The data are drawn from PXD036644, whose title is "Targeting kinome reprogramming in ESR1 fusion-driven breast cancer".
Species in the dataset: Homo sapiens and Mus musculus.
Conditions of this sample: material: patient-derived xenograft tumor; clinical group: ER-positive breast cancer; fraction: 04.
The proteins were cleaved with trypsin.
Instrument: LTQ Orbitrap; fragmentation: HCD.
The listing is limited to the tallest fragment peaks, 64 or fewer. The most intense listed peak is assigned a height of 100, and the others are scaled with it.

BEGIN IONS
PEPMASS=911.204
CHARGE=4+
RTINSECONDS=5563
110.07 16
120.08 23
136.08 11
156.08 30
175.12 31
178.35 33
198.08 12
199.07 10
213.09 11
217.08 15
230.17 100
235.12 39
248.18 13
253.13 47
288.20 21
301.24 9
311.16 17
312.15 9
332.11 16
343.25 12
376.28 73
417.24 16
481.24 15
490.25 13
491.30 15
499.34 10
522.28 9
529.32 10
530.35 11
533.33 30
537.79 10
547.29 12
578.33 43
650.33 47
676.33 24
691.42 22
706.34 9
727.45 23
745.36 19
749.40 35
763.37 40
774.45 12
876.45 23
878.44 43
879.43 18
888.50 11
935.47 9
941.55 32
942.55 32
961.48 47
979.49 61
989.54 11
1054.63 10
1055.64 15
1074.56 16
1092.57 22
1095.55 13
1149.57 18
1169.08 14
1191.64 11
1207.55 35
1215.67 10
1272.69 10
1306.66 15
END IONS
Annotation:
cleaved tag: 230.17
b5: 763.37
b9: 1207.55
y1: 175.12
b4: 676.33
b6: 876.45
Imm-F: 120.08
y2: 288.20
b5-H2O: 745.36
y3: 417.24
b3: 547.29
y6: 706.34
Sequence: (+229.16)-STEESLSEDVFTESELSPIREELVSSDELR
P(correct): 90%
PTMs: a TMT 6/10/11-plex tag on the N-terminus | Formula: C151[13C]4H250N37[15N]O62 | Monoisotopic mass: 3640.7682 Da | Explained intensity: 24% | Bonds covered: 9 of 29 | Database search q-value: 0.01 | From protein: Oxidation resistance protein 1 (OXR1, Q8N573) | Protein's organism: Homo sapiens | Neutral mass: 3640.787 Da | Order not shown by the fragments: S1-E3, S7-D9, V10-V24, S25-D27
Likely also present: (+229.16)-EYQVETIVDTLC(+57.02)TNM(+15.99)LSDK(+229.16), charge 3, m/z 911.80; its peaks: y1 376.28, y2 491.30, b2 522.28, y3 578.33, b3 650.33, y4 691.42, b4 749.40, b5 878.44, b6 979.49, b7 1092.57, b8 1191.64